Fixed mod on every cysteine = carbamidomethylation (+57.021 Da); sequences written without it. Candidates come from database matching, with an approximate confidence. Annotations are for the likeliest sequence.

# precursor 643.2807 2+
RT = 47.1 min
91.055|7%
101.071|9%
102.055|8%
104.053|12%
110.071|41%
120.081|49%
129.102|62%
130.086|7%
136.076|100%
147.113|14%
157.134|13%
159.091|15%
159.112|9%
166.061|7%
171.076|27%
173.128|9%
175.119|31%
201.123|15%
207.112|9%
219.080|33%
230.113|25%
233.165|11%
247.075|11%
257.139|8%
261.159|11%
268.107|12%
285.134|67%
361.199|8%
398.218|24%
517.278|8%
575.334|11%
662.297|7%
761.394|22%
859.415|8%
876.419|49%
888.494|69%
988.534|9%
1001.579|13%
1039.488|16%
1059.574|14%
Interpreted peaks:
* 175.119 = y1 +R
* 361.199 = y2 +W
* 575.334 = y4 +TI
* 761.394 = y6 +GE
* 876.419 = y7 +D
* 1039.488 = y8 +Y
* 247.075 = b2 +DM
* 219.080 = a2
* 102.055 = imm E
* 104.053 = imm M
* 136.076 = imm Y
* 159.091 = imm W
Best hit: DMYDGETIWR
Reliability: very high, 99%
Monoisotopic mass: 1284.5445 Da | Error: +1.8 ppm | Bond coverage: 6 of 9 | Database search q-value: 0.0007 | Precursor neutral mass: 1284.547 Da | Cleavage: one end was not made by the enzyme

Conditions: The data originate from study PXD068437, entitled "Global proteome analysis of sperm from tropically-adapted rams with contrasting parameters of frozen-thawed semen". Sample organism: Ovis aries. Sample conditions: strain: hair sheep. The peptides come from proteins digested with trypsin. Instrument: Q Exactive Plus.